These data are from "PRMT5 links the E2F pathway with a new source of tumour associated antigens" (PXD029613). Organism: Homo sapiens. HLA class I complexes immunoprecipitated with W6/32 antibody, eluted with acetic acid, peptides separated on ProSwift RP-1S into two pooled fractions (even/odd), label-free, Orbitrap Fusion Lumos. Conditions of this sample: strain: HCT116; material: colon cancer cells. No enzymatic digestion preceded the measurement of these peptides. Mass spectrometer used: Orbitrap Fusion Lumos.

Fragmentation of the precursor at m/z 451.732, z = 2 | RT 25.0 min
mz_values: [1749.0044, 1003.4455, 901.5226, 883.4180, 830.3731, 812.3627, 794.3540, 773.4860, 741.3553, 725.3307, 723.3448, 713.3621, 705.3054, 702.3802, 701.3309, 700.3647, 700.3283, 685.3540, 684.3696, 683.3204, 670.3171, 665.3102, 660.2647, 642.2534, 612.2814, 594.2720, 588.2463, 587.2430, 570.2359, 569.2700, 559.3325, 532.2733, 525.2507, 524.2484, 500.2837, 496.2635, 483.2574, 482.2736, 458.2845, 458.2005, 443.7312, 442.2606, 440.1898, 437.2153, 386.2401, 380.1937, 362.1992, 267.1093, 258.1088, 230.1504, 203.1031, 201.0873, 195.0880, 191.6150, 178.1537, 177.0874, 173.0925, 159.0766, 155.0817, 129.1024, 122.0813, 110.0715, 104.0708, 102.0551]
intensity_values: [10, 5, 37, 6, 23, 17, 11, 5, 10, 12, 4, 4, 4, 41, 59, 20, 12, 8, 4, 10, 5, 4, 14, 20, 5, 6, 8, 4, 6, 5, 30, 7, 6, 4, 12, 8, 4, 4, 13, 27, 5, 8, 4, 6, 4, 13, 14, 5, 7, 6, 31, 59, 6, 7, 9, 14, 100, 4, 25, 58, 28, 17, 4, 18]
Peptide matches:
1) AEGIKSNPS (0.95)
Calculated mass: 901.4505 Da; Matched intensity: 32%; Bonds covered: 4 of 8; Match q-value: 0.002; Protein match: Aryl hydrocarbon receptor (AHR, P35869); Location: 28-36; Taxon: Homo sapiens; Residues the ladder does not order: A1-E2, K5-N7, P8-S9
Peak labels: y2 = 203.1031; y5 = 532.2733; y7 = 702.3802; b2 = 201.0873; b3 = 258.1088; b7 = 700.3647; y7-H2O = 684.3696; y7-NH3 = 685.3540; a2 = 173.0925; int. GIKS = 386.2401; immonium E = 102.0551